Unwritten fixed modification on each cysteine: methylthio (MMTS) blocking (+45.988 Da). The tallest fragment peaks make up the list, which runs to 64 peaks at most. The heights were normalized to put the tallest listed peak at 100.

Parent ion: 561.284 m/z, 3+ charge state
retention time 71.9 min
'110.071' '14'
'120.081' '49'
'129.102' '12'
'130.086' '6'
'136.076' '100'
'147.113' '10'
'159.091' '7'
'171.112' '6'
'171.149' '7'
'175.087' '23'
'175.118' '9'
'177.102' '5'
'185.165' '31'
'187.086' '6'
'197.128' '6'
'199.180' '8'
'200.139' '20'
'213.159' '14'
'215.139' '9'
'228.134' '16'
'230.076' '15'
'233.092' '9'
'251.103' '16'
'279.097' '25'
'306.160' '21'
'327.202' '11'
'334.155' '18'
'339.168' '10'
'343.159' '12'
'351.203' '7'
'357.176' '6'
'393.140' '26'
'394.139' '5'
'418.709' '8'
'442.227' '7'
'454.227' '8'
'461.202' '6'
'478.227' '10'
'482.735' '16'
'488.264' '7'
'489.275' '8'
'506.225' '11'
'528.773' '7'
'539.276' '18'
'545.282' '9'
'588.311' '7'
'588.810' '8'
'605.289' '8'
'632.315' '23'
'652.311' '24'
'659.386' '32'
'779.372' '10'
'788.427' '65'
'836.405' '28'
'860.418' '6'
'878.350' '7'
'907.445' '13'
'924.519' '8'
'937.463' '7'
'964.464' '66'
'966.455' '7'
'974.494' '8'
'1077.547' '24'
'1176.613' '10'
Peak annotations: 147.113 = y1 +K | 351.203 = y3 +GF | 488.264 = y4 +H | 545.282 = y5 +G | 632.315 = y6 +S | 836.405 = y8 +GF | 418.709 = y8^2 | 907.445 = y9 +A | 454.227 = y9^2 | 964.464 = y10 +G | 482.735 = y10^2 | 1077.547 = y11 +I | 539.276 = y11^2 | 1176.613 = y12 +V | 588.810 = y12^2 | 279.097 = b2 +YD | 393.140 = b3 +N | 506.225 = b4 +I | 605.289 = b5 +V | 129.102 = y1-H2O | 130.086 = y1-NH3 | 251.103 = a2 | 478.227 = a4 | 171.112 = IG internal | 185.165 = IV-CO internal | 200.139 = NI-CO internal | 213.159 = IV internal | 228.134 = NI internal | 230.076 = DN internal | 327.202 = NIV internal | 343.159 = DNI internal | 442.227 = DNIV internal | 110.071 = H immonium | 120.081 = F immonium | 136.076 = Y immonium
Sequence: YDNIVIGAGFSGHGFK (confidence 99%)
Calculated mass: 1680.8260 Da | Bonds covered: 12 of 15 | Organism: Rattus norvegicus | Residues whose order the peaks leave open: Y1-D2, G9-F10, G14-F15

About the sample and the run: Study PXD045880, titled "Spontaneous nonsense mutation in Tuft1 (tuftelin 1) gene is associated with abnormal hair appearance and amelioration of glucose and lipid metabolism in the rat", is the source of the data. The sample was obtained from Rattus norvegicus. The sample: strain: BXH6 recombinant inbred; material: liver; genotype: wild type. Protein cleavage by trypsin. Mass spectrometer Orbitrap Exploris 480, fragmentation HCD.